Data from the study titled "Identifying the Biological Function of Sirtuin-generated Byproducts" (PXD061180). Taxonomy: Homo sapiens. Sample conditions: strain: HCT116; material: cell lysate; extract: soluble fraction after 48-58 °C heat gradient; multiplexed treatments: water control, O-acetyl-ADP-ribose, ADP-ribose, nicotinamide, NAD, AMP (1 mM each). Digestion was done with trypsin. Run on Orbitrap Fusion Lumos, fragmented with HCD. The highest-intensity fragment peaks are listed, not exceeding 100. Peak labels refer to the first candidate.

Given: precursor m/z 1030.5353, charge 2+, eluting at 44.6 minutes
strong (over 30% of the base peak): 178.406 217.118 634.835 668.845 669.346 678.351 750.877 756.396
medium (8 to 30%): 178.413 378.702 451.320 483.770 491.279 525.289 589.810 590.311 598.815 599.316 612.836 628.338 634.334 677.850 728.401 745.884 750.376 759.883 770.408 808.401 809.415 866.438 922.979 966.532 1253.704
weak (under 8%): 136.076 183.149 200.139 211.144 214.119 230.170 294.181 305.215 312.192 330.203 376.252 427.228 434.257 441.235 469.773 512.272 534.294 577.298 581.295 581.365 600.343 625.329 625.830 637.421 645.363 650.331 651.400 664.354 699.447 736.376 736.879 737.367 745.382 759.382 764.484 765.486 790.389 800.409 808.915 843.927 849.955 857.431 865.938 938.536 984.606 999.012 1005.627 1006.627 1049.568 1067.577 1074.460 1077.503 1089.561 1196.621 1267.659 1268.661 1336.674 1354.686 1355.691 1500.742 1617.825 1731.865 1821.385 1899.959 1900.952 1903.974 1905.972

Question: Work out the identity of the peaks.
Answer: 217.118 y2 +PT; 330.203 y3 +L; 376.252 b1 +(tmtpro)-A; 491.279 b2 +D; 628.338 b3 +H; 756.396 b4 +Q; 966.532 b6 +PL; 1067.577 b7 +T; 1196.621 b8 +E; 598.815 b8++; 1267.659 b9 +A; 634.334 b9++; 1354.686 b10 +S; 677.850 b10++; 759.382 b11++ +Y; 808.915 b12++ +V; 865.938 b13++ +N; 312.192 y3-H2O; 1077.503 y10-NH3; 1049.568 b7-H2O; 589.810 b8-H2O++; 625.329 b9-H2O++; 1336.674 b10-H2O; 668.845 b10-H2O++; 1500.742 b11-NH3; 750.376 b11-H2O++; 800.409 b12-NH3++; 857.431 b13-NH3++; 600.343 a3; 728.401 a4; 938.536 a6; 183.149 internal PL-CO; 211.144 internal PL; 214.119 internal VN; 441.235 internal PLTE; 512.272 internal PLTEA; 136.076 imm Y; 305.215 cleaved tag; 590.311 b8-H2O++ isotope; 599.316 b8++ isotope; 625.830 b9-H2O++ isotope; 634.835 b9++ isotope; 669.346 b10-H2O++ isotope; 678.351 b10++ isotope; 759.883 b11++ isotope; 1268.661 b9 isotope; 1355.691 b10 isotope

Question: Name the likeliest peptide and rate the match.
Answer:
- (tmtpro)-ADHQPLTEASYVNLPT - 0.99

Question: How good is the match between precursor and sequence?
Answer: The expected m/z is 1030.5346, making the error +0.7 ppm.

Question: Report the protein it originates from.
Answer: Small ribosomal subunit protein uS2B (RPSA2, A0A8I5KQE6), residues 129 to 144 (shared; other genes: 1).